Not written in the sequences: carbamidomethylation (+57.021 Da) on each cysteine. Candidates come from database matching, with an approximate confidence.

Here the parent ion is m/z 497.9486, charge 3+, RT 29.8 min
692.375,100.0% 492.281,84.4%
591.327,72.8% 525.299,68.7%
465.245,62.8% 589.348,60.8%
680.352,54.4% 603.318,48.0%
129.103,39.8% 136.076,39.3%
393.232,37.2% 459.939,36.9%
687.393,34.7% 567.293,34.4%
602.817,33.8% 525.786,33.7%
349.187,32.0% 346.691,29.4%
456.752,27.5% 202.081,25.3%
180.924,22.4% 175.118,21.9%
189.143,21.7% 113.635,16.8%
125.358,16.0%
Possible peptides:
#1 NSLKMLLTGGKSSR	secure
Formula: C62H114N20O20S
Bonds covered: 9 of 13
Explained peaks: 175.118 [y1], 202.081 [b2], 346.691 [y7++], 349.187 [y3], 393.232 [y11+++], 459.939 [y13+++], 492.281 [parent-NH3+++], 525.299 [y10++], 589.348 [y11++], 591.327 [y6], 687.393 [b6], 692.375 [y7]

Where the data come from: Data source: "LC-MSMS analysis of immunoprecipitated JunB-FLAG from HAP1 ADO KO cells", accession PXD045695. Species sampled: Homo sapiens. The study asks whether N-terminal cysteine proteins are acetylated by NatA or oxidised by the oxygen-sensing enzyme ADO. Here, FLAG-tagged JunB was immunoprecipitated from ADO knockout HAP1 cells treated with control siRNA or siRNA against NAA10 or NAA20, with two biological replicates each. The JunB N-terminal acetylation status was then determined by LC-MS/MS. Recorded for this sample: strain: HAP1; material: cells; genotype: ADO knockout, transfected with JUNB-FLAG plasmid; health: chronic myelogenous leukemia derived cell line; treatment: non-targeting control siRNA; dose: 25 nM siRNA; medium: IMDM; extract: JUNB-FLAG immunoprecipitation (Flag-Trap), Arg-C digest. Fragment spectra were generated by HCD and measured on Orbitrap Eclipse.